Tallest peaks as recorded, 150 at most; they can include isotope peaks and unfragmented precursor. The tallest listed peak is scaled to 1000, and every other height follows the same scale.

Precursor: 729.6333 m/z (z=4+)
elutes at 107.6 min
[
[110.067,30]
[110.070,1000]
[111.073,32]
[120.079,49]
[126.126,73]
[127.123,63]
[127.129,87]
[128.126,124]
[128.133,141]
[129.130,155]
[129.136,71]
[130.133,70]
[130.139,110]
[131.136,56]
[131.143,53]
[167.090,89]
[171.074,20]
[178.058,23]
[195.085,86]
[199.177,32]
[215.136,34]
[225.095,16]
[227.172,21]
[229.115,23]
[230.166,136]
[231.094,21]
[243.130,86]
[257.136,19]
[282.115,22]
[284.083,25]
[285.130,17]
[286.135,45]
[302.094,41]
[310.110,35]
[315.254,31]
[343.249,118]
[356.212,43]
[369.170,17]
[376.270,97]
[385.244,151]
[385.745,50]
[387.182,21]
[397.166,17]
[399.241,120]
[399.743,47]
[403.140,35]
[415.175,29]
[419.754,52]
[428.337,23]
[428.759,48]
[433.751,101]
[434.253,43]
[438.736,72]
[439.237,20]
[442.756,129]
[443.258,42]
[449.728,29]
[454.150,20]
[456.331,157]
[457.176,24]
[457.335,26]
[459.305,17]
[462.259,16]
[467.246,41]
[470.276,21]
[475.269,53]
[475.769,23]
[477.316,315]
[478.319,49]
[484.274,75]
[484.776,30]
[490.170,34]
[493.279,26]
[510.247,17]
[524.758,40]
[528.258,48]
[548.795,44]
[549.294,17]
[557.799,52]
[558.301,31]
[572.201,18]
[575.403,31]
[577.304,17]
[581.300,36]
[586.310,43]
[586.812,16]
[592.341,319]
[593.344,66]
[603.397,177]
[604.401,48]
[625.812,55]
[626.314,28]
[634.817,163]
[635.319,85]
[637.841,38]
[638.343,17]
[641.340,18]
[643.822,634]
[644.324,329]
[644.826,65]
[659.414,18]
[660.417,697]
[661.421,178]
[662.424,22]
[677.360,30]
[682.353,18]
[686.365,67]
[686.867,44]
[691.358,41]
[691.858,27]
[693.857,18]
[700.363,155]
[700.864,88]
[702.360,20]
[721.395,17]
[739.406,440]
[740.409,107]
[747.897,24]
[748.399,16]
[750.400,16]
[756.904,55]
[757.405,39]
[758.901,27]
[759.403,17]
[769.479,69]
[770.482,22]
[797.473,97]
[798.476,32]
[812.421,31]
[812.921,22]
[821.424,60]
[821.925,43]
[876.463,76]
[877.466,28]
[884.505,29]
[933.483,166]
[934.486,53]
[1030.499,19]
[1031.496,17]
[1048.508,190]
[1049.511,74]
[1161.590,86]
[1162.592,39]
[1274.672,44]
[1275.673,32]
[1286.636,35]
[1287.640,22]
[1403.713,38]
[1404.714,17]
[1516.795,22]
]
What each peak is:
| m/z | ion |
|---|---|
| 110.07 | immonium H |
| 111.07 | immonium H M+1 |
| 120.08 | immonium F |
| 126.13 | reporter ion |
| 127.12 | reporter ion |
| 127.13 | reporter ion |
| 128.13 | reporter ion |
| 128.13 | reporter ion |
| 129.13 | reporter ion |
| 129.14 | reporter ion |
| 130.13 | reporter ion |
| 130.14 | reporter ion |
| 131.14 | reporter ion |
| 131.14 | reporter ion |
| 167.09 | internal GH-CO |
| 195.09 | internal GH |
| 199.18 | internal IL-CO |
| 215.14 | internal LE-CO |
| 225.10 | internal HS |
| 227.17 | internal IL |
| 229.12 | internal DI |
| 230.17 | intact tag |
| 231.09 | internal TE |
| 243.13 | internal LE |
| 257.14 | internal HF-CO |
| 282.12 | internal GHS |
| 284.08 | internal EGD-H2O |
| 285.13 | internal HF |
| 286.14 | internal GDI |
| 302.09 | internal EGD |
| 310.11 | internal DGH |
| 315.25 | a1 |
| 343.25 | b1 |
| 356.21 | internal ILE |
| 376.27 | y1 |
| 399.24 | b5++ |
| 399.74 | b5++ M+1 |
| 403.14 | internal TEGD |
| 415.18 | internal EGDI |
| 428.34 | a2 |
| 433.75 | b6-H2O++ |
| 434.25 | b6-H2O++ M+1 |
| 438.74 | y5++ |
| 439.24 | y5++ M+1 |
| 442.76 | b6++ |
| 443.26 | b6++ M+1 |
| 456.33 | b2 |
| 457.18 | internal DGHF |
| 457.34 | b2 M+1 |
| 459.31 | y2-H2O |
| 467.25 | y6++ |
| 477.32 | y2 |
| 478.32 | y2 M+1 |
| 484.27 | b7-H2O++ |
| 484.78 | b7-H2O++ M+1 |
| 493.28 | b7++ |
| 524.76 | y7++ |
| 548.80 | b8-H2O++ |
| 549.29 | b8-H2O++ M+1 |
| 557.80 | b8++ |
| 558.30 | b8++ M+1 |
| 575.40 | a3 |
| 577.30 | b9-H2O++ |
| 581.30 | y8++ |
| 586.31 | b9++ |
| 586.81 | b9++ M+1 |
| 592.34 | y3 |
| 593.34 | y3 M+1 |
| 603.40 | b3 |
| 604.40 | b3 M+1 |
| 634.82 | b10-H2O++ |
| 635.32 | b10-H2O++ M+1 |
| 637.84 | y9++ |
| 638.34 | y9++ M+1 |
| 643.82 | b10++ |
| 644.32 | b10++ M+1 |
| 644.83 | b10++ M+2 |
| 660.42 | b4 |
| 661.42 | b4 M+1 |
| 662.42 | b4 M+2 |
| 691.36 | b11-H2O++ |
| 691.86 | b11-H2O++ M+1 |
| 700.36 | b11++ |
| 700.86 | b11++ M+1 |
| 702.36 | y10++ |
| 721.40 | y4-H2O |
| 739.41 | y4 |
| 740.41 | y4 M+1 |
| 747.90 | b12-H2O++ |
| 748.40 | b12-H2O++ M+1 |
| 756.90 | b12++ |
| 757.41 | b12++ M+1 |
| 758.90 | y11++ |
| 759.40 | y11++ M+1 |
| 769.48 | a5 |
| 770.48 | a5 M+1 |
| 797.47 | b5 |
| 798.48 | b5 M+1 |
| 812.42 | b13-H2O++ |
| 812.92 | b13-H2O++ M+1 |
| 821.42 | b13++ |
| 821.93 | b13++ M+1 |
| 876.46 | y5 |
| 877.47 | y5 M+1 |
| 884.51 | b6 |
| 933.48 | y6 |
| 934.49 | y6 M+1 |
| 1030.50 | y7-H2O |
| 1031.50 | y7-H2O M+1 |
| 1048.51 | y7 |
| 1049.51 | y7 M+1 |
| 1161.59 | y8 |
| 1162.59 | y8 M+1 |
| 1274.67 | y9 |
| 1275.67 | y9 M+1 |
| 1286.64 | b10 |
| 1287.64 | b10 M+1 |
| 1403.71 | y10 |
| 1404.71 | y10 M+1 |
| 1516.80 | y11 |
Match: (tmt)-LLFGHSTEGDILELIDGHFDTK(tmt)
Assignment confidence: 99%
Chemical formula: C127[13C]8H209N29[15N]2O40 | Monoisotopic mass: 2914.5482 Da | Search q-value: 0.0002 | Organism: Mus musculus | Observed mass: 2914.504 Da

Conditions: In terms of species, the sample is from Mus musculus. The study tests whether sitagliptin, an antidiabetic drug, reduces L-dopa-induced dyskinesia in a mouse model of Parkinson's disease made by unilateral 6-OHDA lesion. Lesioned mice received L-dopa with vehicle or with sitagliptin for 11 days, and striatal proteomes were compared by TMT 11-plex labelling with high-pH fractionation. Conditions of this sample: run type: fraction series; material: striatum; mixed conditions: vehicle + L-dopa and sitagliptin + L-dopa; fraction: fraction 09. Proteins were subjected to digestion with trypsin. Fragmentation by HCD; spectra measured on Orbitrap Exploris 240.